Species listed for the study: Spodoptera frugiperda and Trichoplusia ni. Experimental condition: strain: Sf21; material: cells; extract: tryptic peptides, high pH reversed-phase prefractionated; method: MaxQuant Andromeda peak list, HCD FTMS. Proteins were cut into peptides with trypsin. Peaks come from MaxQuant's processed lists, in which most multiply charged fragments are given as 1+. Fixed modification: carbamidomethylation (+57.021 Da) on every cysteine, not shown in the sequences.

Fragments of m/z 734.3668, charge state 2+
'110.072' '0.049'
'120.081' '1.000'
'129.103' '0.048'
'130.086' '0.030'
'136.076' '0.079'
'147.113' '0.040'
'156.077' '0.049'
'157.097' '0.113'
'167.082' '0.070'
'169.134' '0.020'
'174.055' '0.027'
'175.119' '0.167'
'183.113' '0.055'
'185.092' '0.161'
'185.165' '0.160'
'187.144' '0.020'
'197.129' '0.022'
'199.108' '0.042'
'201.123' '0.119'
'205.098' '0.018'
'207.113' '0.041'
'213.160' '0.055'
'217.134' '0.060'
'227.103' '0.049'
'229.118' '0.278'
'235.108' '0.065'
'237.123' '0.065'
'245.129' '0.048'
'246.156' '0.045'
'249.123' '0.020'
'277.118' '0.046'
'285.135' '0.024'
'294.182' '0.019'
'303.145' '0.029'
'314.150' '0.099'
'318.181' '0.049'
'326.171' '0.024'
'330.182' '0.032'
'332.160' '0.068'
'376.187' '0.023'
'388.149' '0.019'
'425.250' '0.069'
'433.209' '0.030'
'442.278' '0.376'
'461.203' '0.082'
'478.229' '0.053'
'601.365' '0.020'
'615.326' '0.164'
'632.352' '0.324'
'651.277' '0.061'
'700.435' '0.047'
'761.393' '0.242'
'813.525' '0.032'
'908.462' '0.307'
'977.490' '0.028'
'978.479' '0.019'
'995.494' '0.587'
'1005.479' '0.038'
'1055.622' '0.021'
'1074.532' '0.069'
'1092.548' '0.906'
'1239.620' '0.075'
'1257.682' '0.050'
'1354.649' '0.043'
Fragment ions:
120.081,F immonium
157.097,int(PS-CO)
167.082,int(PS-H2O)
169.134,int(PV-CO)
175.119,y1+
185.092,int(PS)
197.129,int(PV)
201.123,a2+
207.113,int(SF-CO)
217.134,int(FP-CO)
229.118,b2+
235.108,int(SF)
245.129,int(FP)
246.156,y2+
249.123,int(FE-CO)
277.118,int(FE)
314.150,int(FPS-H2O)
332.160,int(FPS)
376.187,b3+
425.250,y4-NH3+
442.278,y4+
461.203,int(PSFE)
615.326,y5-NH3+
632.352,y5+
651.277,int(PSFEW(+3.99))
761.393,y6+
908.462,y7+
977.490,y8-H2O+
995.494,y8+
1074.532,y9-H2O+
1092.548,y9+
1239.620,y10+
1354.649,y11+
Suggested sequence: LDFPSFEW(+3.99)PVAR
Chance of being right: 0.90
Theoretical neutral mass: 1466.7194 Da | Share of listed intensity explained: 82% | Backbone bonds with an ion: 10 of 11 | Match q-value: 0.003